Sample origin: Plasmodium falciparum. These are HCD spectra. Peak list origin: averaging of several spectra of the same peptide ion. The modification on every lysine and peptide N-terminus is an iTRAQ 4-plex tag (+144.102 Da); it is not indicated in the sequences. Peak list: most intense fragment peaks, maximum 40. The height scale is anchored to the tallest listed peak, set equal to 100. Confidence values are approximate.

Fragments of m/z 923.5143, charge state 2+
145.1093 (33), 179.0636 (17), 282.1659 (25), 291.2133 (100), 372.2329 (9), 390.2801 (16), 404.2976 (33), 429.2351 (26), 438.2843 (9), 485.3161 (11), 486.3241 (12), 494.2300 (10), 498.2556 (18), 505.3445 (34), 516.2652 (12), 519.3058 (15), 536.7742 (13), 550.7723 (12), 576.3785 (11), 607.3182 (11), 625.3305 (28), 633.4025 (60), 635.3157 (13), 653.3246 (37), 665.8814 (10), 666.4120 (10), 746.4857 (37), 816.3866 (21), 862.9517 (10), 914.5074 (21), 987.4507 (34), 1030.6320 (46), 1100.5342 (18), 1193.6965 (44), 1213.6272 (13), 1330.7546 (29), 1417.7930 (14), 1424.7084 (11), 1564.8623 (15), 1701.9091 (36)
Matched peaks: 145.1093 is intact tag; 282.1659 is b1; 291.2133 is y1; 404.2976 is y2; 429.2351 is b2; 494.2300 is b7(2+); 498.2556 is b3-H2O; 505.3445 is y3; 516.2652 is b3; 550.7723 is b8(2+); 576.3785 is y4; 607.3182 is b9(2+); 625.3305 is a4; 633.4025 is y5; 635.3157 is b4-H2O; 653.3246 is b4; 665.8814 is y11(2+); 746.4857 is y6; 816.3866 is b5; 914.5074 is precursor-H2O(2+); 987.4507 is b7; 1030.6320 is y9; 1100.5342 is b8; 1193.6965 is y10; 1213.6272 is b9; 1330.7546 is y11; 1417.7930 is y12; 1424.7084 is b12-H2O; 1564.8623 is y13
Suggested sequence: HFSHYGNILGATIK - 0.99
Elemental formula: C80[13C]6H132N22[15N]2O21
Theoretical neutral mass: 1845.0141 Da
Share of listed intensity explained: 83%
Bond coverage: 12 of 13
Order not fixed by the main ion series: G6-N7